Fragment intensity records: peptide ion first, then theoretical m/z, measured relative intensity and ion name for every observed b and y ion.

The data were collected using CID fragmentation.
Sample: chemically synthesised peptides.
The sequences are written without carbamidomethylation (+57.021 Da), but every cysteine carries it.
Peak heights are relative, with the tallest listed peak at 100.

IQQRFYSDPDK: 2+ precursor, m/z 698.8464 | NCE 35
242.1499 <1> [b2] 262.1397 <3> [y2] 337.1927 <1> [b5^2+]
359.1925 <35> [y3] 370.2085 <1> [b3] 418.7243 <1> [b6^2+]
474.2195 <1> [y4] 514.2458 <1> [y8^2+] 519.7538 <1> [b8^2+]
526.3096 <2> [b4] 561.2515 <2> [y5] 568.2802 <1> [b9^2+]
578.2751 <1> [y9^2+] 625.7936 <1> [b10^2+] 642.3044 <2> [y10^2+]
673.3780 <1> [b5] 724.3148 <1> [y6] 836.4413 <4> [b6]
871.3832 <1> [y7] 923.4734 <3> [b7] 1027.4844 <1> [y8]
1038.5004 <100> [b8] 1135.5531 <1> [b9] 1155.5430 <2> [y9]
1250.5801 <9> [b10] 1283.6014 <1> [y10]

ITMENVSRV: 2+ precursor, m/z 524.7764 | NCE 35
215.1390 <19> [b2] 274.1874 <9> [y2] 346.1795 <2> [b3]
352.1903 <1> [y6^2+] 361.2194 <30> [y3] 417.7105 <38> [y7^2+]
460.2878 <18> [y4] 466.2369 <100> [b8^2+] 468.2344 <14> [y8^2+]
475.2221 <28> [b4] 574.3307 <20> [y5] 589.2650 <6> [b5]
688.3334 <6> [b6] 703.3734 <21> [y6] 775.3655 <3> [b7]
834.4138 <55> [y7] 931.4666 <6> [b8] 935.4615 <6> [y8]

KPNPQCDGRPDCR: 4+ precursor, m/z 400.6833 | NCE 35
175.1190 <1> [y1] 219.1290 <1> [b4^2+] 226.1550 <30> [b2]
235.1150 <1> [y5^3+] 274.1183 <1> [y4^2+] 283.1583 <19> [b5^2+]
292.4644 <2> [y7^3+] 335.1496 <3> [y2] 340.1979 <21> [b3]
345.8080 <12> [y8^3+] 351.8347 <1> [b9^3+] 352.1689 <1> [y5^2+]
363.1736 <15> [b6^2+] 380.6796 <22> [y6^2+] 384.1856 <1> [b10^3+]
388.4942 <1> [y9^3+] 420.8451 <46> [y10^3+] 422.5279 <1> [b11^3+]
437.2507 <1> [b4] 438.1931 <39> [y7^2+] 450.1765 <1> [y3]
458.8594 <24> [y11^3+] 475.8715 <1> [b12^3+] 491.2104 <1> [y12^3+]
518.2084 <100> [y8^2+] 527.2484 <1> [b9^2+] 547.2293 <1> [y4]
565.3093 <7> [b5] 575.7747 <1> [b10^2+] 582.2377 <1> [y9^2+]
703.3304 <1> [y5] 725.3399 <1> [b6]

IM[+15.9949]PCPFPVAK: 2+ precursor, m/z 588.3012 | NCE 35
218.1499 <1> [y2] 261.1267 <18> [b2] 281.1734 <1> [y5^2+]
317.2183 <1> [y3] 358.1795 <1> [b3] 414.2711 <1> [y4]
458.2415 <33> [y8^2+] 518.2101 <2> [b4] 531.7592 <4> [y9^2+]
615.2629 <1> [b5] 658.3923 <3> [y6] 762.3314 <1> [b6]
818.4229 <1> [y7] 915.4757 <100> [y8] 958.4525 <1> [b8]
1029.4896 <1> [b9] 1062.5111 <1> [y9]

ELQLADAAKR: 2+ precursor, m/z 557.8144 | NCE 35
175.1190 <11> [y1] 243.1339 <5> [b2] 303.2139 <6> [y2]
316.1797 <1> [y6^2+] 371.1925 <31> [b3] 372.7218 <4> [y7^2+]
374.2510 <10> [y3] 436.7511 <55> [y8^2+] 445.2881 <67> [y4]
470.7585 <1> [b9^2+] 484.2766 <12> [b4] 493.2931 <34> [y9^2+]
560.3151 <6> [y5] 631.3522 <100> [y6] 670.3406 <12> [b6]
741.3777 <5> [b7] 744.4363 <87> [y7] 812.4149 <7> [b8]
872.4948 <29> [y8] 940.5098 <1> [b9]

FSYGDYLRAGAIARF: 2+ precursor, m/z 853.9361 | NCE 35
322.1874 <1> [y2] 353.2057 <1> [y7^2+] 393.2245 <3> [y3]
398.1711 <2> [b3] 431.2563 <1> [y8^2+] 455.1925 <1> [b4]
487.7983 <4> [y9^2+] 501.7376 <1> [b8^2+] 506.3085 <3> [y4]
537.2562 <1> [b9^2+] 569.3300 <58> [y10^2+] 577.3456 <3> [y5]
601.2855 <2> [b11^2+] 634.3671 <7> [y6] 655.3542 <2> [y12^2+]
657.8275 <7> [b12^2+] 693.3461 <1> [b13^2+] 705.4042 <14> [y7]
733.2828 <5> [b6] 771.3966 <56> [b14^2+] 780.4019 <100> [y14^2+]
861.5054 <1> [y8] 974.5894 <6> [y9] 1002.4680 <5> [b8]
1073.5051 <3> [b9] 1130.5265 <2> [b10] 1137.6527 <1> [y10]
1201.5636 <3> [b11] 1252.6797 <1> [y11] 1309.7012 <1> [y12]
1314.6477 <3> [b12] 1385.6848 <3> [b13]

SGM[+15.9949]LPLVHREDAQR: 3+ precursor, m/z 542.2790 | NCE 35
175.1190 <1> [y1] 187.6110 <1> [y3^2+] 245.1244 <1> [y4^2+]
292.0962 <10> [b3] 303.1775 <1> [y2] 374.2146 <3> [y3]
387.6963 <5> [y6^2+] 405.1802 <5> [b4] 426.2258 <2> [b8^2+]
456.2257 <7> [y7^2+] 489.2416 <4> [y4] 502.2330 <3> [b5]
504.2764 <3> [b9^2+] 505.7599 <4> [y8^2+] 562.3020 <2> [y9^2+]
610.8284 <100> [y10^2+] 615.3171 <1> [b6] 618.2842 <1> [y5]
626.3112 <4> [b11^2+] 661.8297 <1> [b12^2+] 667.3704 <34> [y11^2+]
714.3855 <7> [b7] 725.8590 <1> [b13^2+] 740.8881 <6> [y12^2+]
769.3988 <5> [y13^2+] 774.3853 <1> [y6] 851.4444 <1> [b8]
911.4442 <1> [y7] 1007.5455 <1> [b9] 1010.5126 <1> [y8]
1136.5881 <1> [b10] 1220.6494 <1> [y10]

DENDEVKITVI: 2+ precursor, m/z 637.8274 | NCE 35
231.1703 <10> [y2] 245.0768 <4> [b2] 287.2021 <1> [y5^2+]
332.2180 <4> [y3] 359.1198 <2> [b3] 401.2577 <1> [y7^2+]
445.3021 <6> [y4] 472.2220 <2> [b8^2+] 474.1467 <5> [b4]
515.7926 <7> [y9^2+] 522.7458 <20> [b9^2+] 572.2800 <100> [b10^2+]
573.3970 <34> [y5] 580.3139 <11> [y10^2+] 603.1893 <9> [b5]
672.4655 <13> [y6] 702.2577 <53> [b6] 801.5081 <8> [y7]
830.3527 <8> [b7] 916.5350 <7> [y8] 943.4367 <18> [b8]
1030.5779 <11> [y9] 1044.4844 <41> [b9] 1143.5529 <30> [b10]
1159.6205 <1> [y10]

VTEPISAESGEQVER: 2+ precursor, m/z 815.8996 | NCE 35
304.1616 <3> [y2] 330.1660 <1> [b3] 403.2299 <4> [y3]
427.2187 <1> [b4] 467.2173 <1> [y8^2+] 531.2885 <7> [y4]
540.3028 <5> [b5] 546.2518 <1> [y10^2+] 602.7938 <1> [y11^2+]
627.3348 <4> [b6] 651.3203 <100> [y12^2+] 660.3311 <4> [y5]
698.3719 <7> [b7] 715.8416 <21> [y13^2+] 717.3526 <16> [y6]
766.3654 <3> [y14^2+] 804.3846 <21> [y7] 827.4146 <3> [b8]
914.4465 <4> [b9] 933.4272 <28> [y8] 971.4680 <1> [b10]
1004.4644 <19> [y9] 1091.4963 <35> [y10] 1100.5106 <3> [b11]
1204.5804 <3> [y11] 1228.5692 <3> [b12] 1301.6332 <32> [y12]
1327.6376 <3> [b13] 1430.6758 <2> [y13] 1456.6802 <3> [b14]

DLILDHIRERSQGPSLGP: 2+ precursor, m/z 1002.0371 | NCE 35
286.1761 <1> [y3] 342.2024 <1> [b3] 373.2082 <1> [y4]
455.2864 <1> [b4] 470.2609 <1> [y5] 514.2620 <1> [y10^2+]
527.2824 <1> [y6] 553.3036 <1> [b9^2+] 570.3134 <1> [b5]
592.3126 <1> [y11^2+] 631.3542 <1> [b10^2+] 648.8546 <1> [y12^2+]
655.3409 <1> [y7] 707.3723 <2> [b6] 717.3840 <100> [y13^2+]
738.8995 <1> [b12^2+] 742.3730 <1> [y8] 767.4102 <2> [b13^2+]
774.8975 <2> [y14^2+] 815.9366 <1> [b14^2+] 820.4564 <2> [b7]
831.4395 <1> [y15^2+] 859.4526 <1> [b15^2+] 887.9816 <2> [y16^2+]
898.4741 <9> [y9] 915.9947 <3> [b16^2+] 944.5054 <61> [b17^2+]
944.5236 <61> [y17^2+] 976.5574 <3> [b8] 1027.5167 <3> [y10]
1105.6000 <4> [b9] 1183.6178 <1> [y11] 1261.7012 <1> [b10]
1296.7019 <1> [y12] 1348.7332 <1> [b11] 1433.7607 <1> [y13]
1476.7917 <1> [b12] 1533.8132 <1> [b13] 1548.7877 <1> [y14]
1630.8660 <1> [b14] 1661.8718 <1> [y15] 1888.0035 <1> [b17]
1888.0399 <1> [y17]

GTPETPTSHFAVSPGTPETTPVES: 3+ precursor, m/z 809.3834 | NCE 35
235.0925 <2> [y2] 256.1292 <1> [b3] 334.1609 <1> [y3]
385.1718 <2> [b4] 431.2137 <16> [y4] 486.2195 <6> [b5]
528.2433 <1> [b10^2+] 532.2613 <2> [y5] 563.7618 <4> [b11^2+]
583.2722 <31> [b6] 613.2960 <27> [b12^2+] 633.3090 <6> [y6]
656.8120 <87> [b13^2+] 684.3199 <1> [b7] 705.3384 <22> [b14^2+]
733.8492 <5> [b15^2+] 762.3516 <20> [y7] 771.3519 <2> [b8]
784.3730 <72> [b16^2+] 828.3992 <1> [y16^2+] 859.4044 <17> [y8]
871.9152 <1> [y17^2+] 908.4108 <1> [b9] 922.4391 <1> [y18^2+]
960.4520 <4> [y9] 1017.4735 <6> [y10] 1046.9948 <2> [b21^2+]
1055.4792 <1> [b10] 1096.5289 <100> [b22^2+] 1114.5262 <20> [y11]
1126.5164 <15> [b11] 1201.5583 <11> [y12] 1225.5848 <30> [b12]
1300.6267 <1> [y13] 1312.6168 <33> [b13] 1371.6638 <1> [y14]
1409.6696 <1> [b14] 1466.6910 <1> [b15] 1567.7388 <1> [b16]